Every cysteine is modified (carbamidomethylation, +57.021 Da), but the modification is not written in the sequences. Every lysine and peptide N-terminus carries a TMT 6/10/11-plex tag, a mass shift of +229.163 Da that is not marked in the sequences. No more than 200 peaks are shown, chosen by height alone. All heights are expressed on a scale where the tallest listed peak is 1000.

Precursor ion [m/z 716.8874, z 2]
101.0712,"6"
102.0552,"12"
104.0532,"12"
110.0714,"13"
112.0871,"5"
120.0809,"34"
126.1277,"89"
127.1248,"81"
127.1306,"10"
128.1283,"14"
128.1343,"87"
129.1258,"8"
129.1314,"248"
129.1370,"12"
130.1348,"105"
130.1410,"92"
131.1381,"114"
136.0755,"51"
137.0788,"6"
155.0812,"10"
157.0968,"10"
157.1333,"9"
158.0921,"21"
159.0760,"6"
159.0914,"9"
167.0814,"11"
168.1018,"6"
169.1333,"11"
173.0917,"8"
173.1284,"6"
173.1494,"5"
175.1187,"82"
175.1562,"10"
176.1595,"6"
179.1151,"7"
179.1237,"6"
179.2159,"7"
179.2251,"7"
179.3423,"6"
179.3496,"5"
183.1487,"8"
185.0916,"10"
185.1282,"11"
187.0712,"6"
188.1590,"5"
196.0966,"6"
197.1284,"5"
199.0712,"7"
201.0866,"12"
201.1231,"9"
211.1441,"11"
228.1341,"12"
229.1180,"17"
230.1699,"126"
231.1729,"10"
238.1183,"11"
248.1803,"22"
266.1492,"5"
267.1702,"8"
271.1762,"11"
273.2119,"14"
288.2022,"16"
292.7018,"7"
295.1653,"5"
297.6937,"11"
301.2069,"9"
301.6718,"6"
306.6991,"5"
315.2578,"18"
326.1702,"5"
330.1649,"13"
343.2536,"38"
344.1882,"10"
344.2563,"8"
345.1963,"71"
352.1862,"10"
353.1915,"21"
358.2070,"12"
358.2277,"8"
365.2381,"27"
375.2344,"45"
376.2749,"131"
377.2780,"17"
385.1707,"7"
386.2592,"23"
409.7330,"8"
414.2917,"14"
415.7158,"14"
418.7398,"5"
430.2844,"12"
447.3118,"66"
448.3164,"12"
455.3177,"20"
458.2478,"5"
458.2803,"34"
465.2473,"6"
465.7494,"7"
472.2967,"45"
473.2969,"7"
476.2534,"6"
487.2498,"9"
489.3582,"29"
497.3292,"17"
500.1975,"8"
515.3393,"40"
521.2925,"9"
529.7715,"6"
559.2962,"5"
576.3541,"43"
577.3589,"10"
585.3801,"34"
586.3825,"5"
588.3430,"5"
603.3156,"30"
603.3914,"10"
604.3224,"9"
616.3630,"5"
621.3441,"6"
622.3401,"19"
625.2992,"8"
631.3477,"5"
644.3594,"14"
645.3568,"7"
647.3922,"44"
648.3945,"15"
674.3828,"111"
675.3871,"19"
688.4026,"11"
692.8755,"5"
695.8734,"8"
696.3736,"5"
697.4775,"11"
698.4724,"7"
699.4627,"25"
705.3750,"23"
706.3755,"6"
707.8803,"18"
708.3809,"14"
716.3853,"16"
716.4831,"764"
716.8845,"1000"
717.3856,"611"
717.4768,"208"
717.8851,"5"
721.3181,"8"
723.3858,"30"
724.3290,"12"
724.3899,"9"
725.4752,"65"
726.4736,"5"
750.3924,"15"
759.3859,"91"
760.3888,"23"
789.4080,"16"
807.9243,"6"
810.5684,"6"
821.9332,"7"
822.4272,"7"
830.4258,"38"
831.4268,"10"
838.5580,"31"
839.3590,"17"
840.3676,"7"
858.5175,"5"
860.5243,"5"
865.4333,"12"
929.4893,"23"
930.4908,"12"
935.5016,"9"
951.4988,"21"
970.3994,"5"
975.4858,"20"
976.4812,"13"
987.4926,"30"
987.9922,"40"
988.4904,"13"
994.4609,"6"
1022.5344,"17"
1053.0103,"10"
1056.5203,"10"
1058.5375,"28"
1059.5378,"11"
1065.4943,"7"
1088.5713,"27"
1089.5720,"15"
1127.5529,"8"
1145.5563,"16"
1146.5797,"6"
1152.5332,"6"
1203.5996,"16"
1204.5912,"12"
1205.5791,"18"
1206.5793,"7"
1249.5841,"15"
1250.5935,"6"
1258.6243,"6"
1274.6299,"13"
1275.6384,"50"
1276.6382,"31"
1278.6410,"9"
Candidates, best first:
- DLWDAVESLR, 99%
Chemical formula: C61[13C]4H102N15[15N]O20
Monoisotopic mass: 1431.7561 Da
Precursor mass error: +2.9 ppm
Protein: Haemolysin XhlA (DQK91_08645, A0A6P1ZHI9)
Neutral mass: 1431.760 Da
Peak identities:
| m/z | ion |
|---|---|
| 716.8845 | prec^2 |
| 717.3856 | prec^2 iso1 |
| 129.1314 | tag reporter |
| 230.1699 | cleaved tag |
| 131.1381 | tag reporter |
| 674.3828 | y6 |
| 130.1348 | tag reporter |
| 130.1410 | tag reporter |
| 759.3859 | b4 |
| 126.1277 | tag reporter |
| 128.1343 | tag reporter |
| 175.1187 | y1 |
| 127.1248 | tag reporter |
| 345.1963 | b1 |
| 375.2344 | y3 |
| 830.4258 | b5 |
| 458.2803 | b2 |
| 1058.5375 | b7 |
| 1088.5713 | y9 |
| 760.3888 | b4 iso1 |
| 929.4893 | b6 |
| 158.0921 | y1-NH3 |
| 975.4858 | y8 |
| 675.3871 | y6 iso1 |
| 707.8803 | prec-H2O^2 |
| 1145.5563 | b8 |
| 288.2022 | y2 |
| 789.4080 | y7 |
| 1089.5720 | y9 iso1 |
| 708.3809 | prec-H2O^2 iso1 |
| 128.1283 | tag reporter |
| 644.3594 | b3 |
| 330.1649 | int ESL |
| 976.4812 | y8 iso1 |
| 430.2844 | a2 |
| 358.2070 | y3-NH3 |
| 102.0552 | E immonium |
| 129.1370 | tag reporter |
| 930.4908 | b6 iso1 |
| 271.1762 | y2-NH3 |
| 1059.5378 | b7 iso1 |
| 231.1729 | cleaved tag iso1 |
| 127.1306 | tag reporter |
| 831.4268 | b5 iso1 |
| 159.0914 | W immonium |
| 487.2498 | y4-NH3 |
| 129.1258 | tag reporter |
| 1127.5529 | b8-H2O |
| 645.3568 | b3 iso1 |
| 616.3630 | a3 |
| 112.0871 | R-NH3 immonium |
| 717.8851 | prec^2 iso2 |

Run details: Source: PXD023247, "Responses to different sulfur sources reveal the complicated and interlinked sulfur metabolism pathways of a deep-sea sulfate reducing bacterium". Sample origin: Oceanidesulfovibrio marinus. Conditions of this sample: run type: fraction series; strain: CS1; material: cells. Digestion enzyme: trypsin. Fragmentation: HCD; instrument: Q Exactive Plus.